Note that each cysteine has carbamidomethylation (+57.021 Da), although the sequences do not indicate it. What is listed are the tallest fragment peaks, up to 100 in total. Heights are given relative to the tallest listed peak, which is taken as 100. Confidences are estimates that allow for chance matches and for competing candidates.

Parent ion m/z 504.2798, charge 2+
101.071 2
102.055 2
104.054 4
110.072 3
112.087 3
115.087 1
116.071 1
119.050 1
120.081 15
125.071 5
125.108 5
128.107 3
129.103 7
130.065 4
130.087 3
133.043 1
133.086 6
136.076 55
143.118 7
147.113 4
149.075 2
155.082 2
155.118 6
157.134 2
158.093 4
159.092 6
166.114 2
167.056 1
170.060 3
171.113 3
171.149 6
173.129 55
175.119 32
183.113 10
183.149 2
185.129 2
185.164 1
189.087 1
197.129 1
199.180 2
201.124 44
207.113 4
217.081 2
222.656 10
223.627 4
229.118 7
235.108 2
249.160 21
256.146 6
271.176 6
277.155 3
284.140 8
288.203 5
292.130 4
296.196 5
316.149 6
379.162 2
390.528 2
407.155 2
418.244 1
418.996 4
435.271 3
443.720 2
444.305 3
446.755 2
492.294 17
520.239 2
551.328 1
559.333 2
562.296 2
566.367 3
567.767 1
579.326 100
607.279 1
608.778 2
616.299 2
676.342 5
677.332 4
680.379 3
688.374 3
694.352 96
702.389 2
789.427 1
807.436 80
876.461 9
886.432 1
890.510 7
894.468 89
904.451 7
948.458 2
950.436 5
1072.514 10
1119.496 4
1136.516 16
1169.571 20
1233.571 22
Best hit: LSLDSGFIR
Probability correct: 99%
PTMs: none
Elemental formula: C45H74N12O14
Theoretical neutral mass: 1006.5447 Da
Error: +0.3 ppm
Share of listed intensity explained: 63%
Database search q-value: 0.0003
Protein: PH domain-containing protein (Tb11.01.4480, Q382R7)
Taxon: Trypanosoma brucei
Measured neutral mass: 1006.545 Da
Order taken from the database: none
Annotated peaks:
  579.326 y5
  694.352 y6
  894.468 y8
  807.436 y7
  173.129 a2
  201.124 b2
  175.119 y1
  492.294 y4
  120.081 immonium F
  183.113 b2-H2O
  876.461 y8-H2O
  229.118 internal-LD
  271.176 y2-NH3
  316.149 internal-SLD
  676.342 y6-H2O
  296.196 b3-H2O
  288.203 y2
  677.332 y6-NH3
  292.130 internal-SGF
  158.093 y1-NH3
  112.087 immonium R-NH3
  435.271 y3
  562.296 y5-NH3
  407.155 internal-DSGF
  789.427 y7-H2O
  418.244 y3-NH3

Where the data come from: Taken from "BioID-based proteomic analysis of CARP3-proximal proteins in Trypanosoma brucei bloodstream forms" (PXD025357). Source species: Trypanosoma brucei. Conditions of this sample: material: cells; time: bloodstream form. Peptides were produced with trypsin as the protease. Instrument: Q Exactive. These are deconvoluted peaks, so an ion of higher charge, the precursor included, can appear at its 1+ m/z.